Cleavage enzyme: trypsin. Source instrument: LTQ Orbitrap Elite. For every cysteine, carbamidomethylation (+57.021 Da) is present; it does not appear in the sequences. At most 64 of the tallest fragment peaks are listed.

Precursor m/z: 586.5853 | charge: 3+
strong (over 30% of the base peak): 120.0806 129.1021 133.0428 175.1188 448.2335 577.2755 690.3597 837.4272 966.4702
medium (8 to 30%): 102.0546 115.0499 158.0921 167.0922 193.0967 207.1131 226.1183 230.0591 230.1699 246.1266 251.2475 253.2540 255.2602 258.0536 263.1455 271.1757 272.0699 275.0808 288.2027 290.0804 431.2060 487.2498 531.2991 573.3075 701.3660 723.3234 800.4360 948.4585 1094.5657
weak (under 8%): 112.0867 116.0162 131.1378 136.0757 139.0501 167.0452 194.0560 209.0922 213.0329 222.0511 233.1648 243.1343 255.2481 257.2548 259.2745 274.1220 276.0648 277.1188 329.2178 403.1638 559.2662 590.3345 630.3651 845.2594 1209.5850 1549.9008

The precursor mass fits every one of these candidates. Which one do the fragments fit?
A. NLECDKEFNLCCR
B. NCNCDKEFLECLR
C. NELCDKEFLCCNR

The answer is B.

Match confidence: 0.99
What each peak is: imm. E (102.0546), imm. R-NH3 (112.0867), imm. F (120.0806), imm. C(cam) (133.0428), y1-NH3 (158.0921), y1 (175.1188), internal LE (243.1343), internal CL-CO (246.1266), b2-NH3 (258.0536), y2-NH3 (271.1757), internal EC-H2O (272.0699), internal CL (274.1220), b2 (275.0808), internal CD (276.0648), internal EF (277.1188), y2 (288.2027), internal EC (290.0804), internal LEC (403.1638), y3-NH3 (431.2060), y3 (448.2335), y4-H2O (559.2662), y4 (577.2755), y5 (690.3597), y6 (837.4272), y7-H2O (948.4585), y7 (966.4702), y8 (1094.5657), y9 (1209.5850)